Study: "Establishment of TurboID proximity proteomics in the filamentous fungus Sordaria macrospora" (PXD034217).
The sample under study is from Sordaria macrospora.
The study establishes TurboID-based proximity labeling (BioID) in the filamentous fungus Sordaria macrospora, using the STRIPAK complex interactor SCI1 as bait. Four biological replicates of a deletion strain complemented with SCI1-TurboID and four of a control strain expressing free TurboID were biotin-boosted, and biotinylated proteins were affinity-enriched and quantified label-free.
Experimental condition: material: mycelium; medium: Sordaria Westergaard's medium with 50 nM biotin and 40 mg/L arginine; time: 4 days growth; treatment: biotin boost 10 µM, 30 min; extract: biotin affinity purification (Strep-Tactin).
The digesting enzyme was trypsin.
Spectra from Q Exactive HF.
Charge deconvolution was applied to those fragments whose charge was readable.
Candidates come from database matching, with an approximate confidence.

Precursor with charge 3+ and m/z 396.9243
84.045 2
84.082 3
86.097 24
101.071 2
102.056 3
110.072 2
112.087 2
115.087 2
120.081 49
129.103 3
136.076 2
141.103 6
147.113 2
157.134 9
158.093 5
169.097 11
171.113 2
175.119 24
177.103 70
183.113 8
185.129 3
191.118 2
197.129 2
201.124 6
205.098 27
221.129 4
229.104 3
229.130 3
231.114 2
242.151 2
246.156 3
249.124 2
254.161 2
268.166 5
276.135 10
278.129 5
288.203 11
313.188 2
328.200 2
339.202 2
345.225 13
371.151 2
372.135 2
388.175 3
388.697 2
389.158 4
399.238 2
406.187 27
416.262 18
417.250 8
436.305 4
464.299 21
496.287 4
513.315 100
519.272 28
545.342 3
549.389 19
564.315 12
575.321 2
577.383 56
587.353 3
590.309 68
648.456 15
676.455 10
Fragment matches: 175.119 is y1+ | 246.156 is y2+ | 345.225 is y3+ | 416.262 is y4+ | 513.315 is y5+ | 254.161 is b2+ | 464.299 is b4+ | 577.383 is b5+ | 676.455 is b6+ | 158.093 is y1-NH3+ | 229.130 is y2-NH3+ | 328.200 is y3-NH3+ | 399.238 is y4-NH3+ | 496.287 is y5-NH3+ | 436.305 is a4+ | 549.389 is a5+ | 648.456 is a6+ | 242.151 is int(AVA) | 268.166 is int(VPA) | 339.202 is int(PAVA) | 86.097 is imm. L/I | 112.087 is imm. R-NH3
Putative peptide: RPPLLVPAVAR
Probability: 99%
Mods: none | Elemental formula: C55H97N17O12 | Calculated mass: 1187.7503 Da | Share of listed intensity explained: 45% | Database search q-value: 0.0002 | From protein: Acyl-protein thioesterase 1 (SMACR_05471, A0A8S8ZH91) | Species: Sordaria macrospora | Order not shown by the fragments: R1-P2, P3-L4